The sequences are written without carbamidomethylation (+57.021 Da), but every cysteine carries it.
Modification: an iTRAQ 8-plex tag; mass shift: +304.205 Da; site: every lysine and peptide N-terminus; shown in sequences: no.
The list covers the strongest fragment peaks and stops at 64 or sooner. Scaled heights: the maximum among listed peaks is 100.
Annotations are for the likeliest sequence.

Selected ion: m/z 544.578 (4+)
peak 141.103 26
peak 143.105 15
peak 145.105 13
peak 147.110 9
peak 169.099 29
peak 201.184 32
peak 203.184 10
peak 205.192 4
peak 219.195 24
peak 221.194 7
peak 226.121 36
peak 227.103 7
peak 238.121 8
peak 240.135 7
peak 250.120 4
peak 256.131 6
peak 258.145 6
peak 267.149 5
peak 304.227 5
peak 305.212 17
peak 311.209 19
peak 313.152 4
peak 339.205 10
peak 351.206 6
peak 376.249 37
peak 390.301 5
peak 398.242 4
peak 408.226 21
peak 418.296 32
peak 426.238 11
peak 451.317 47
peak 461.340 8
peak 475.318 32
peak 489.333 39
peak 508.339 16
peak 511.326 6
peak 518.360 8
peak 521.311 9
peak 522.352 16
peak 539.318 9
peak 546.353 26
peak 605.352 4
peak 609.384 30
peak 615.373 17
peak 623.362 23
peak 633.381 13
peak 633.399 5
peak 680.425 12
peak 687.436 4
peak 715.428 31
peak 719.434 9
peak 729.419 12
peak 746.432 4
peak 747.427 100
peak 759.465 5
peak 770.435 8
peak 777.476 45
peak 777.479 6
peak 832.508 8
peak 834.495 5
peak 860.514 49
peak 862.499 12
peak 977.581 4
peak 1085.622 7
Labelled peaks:
m/z 451.317: y1 +K
m/z 522.352: y2 +A
m/z 609.384: y3 +S
m/z 680.425: y4 +A
m/z 777.476: y5 +P
m/z 977.581: y7 +SL
m/z 418.296: b1 +L
m/z 475.318: b2 +G
m/z 546.353: b3 +A
m/z 633.381: b4 +S
m/z 747.427: b5 +N
m/z 860.514: b6 +L
m/z 1085.622: b9 +PAG
m/z 759.465: y5-H2O
m/z 615.373: b4-H2O
m/z 729.419: b5-H2O
m/z 390.301: a1
m/z 518.360: a3
m/z 719.434: a5
m/z 240.135: internal GIS-H2O
m/z 258.145: internal GIS
m/z 539.318: internal PAGISL
m/z 305.212: cleaved tag
Interpretation: LGASNLPAGISLPASAK (prob. 99%)
Chemical formula: C83[13C]14H167N25[15N]2O28
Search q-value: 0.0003
Protein's organism: Mus musculus
Residues whose order the peaks leave open: P7-G9, S11-L12

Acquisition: Source organism: Mus musculus. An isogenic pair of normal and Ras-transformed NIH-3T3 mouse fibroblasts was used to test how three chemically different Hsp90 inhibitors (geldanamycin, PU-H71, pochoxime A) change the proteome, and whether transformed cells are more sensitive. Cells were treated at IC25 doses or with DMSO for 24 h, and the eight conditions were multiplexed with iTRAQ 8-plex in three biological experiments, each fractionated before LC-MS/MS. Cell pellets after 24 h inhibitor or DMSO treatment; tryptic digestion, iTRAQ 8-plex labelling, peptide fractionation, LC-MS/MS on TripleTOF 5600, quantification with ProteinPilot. The sample: material: cultured fibroblast cells; time: 24 h treatment; medium: DMEM with 10% fetal bovine serum; mixed in run: normal NIH-3T3 and Ras-transformed NIH-3T3 cells treated with vehicle (DMSO), geldanamycin, PU-H71 or pochoxime A. Enzymatic digestion was performed using trypsin. For these measurements the instrument was TripleTOF 5600.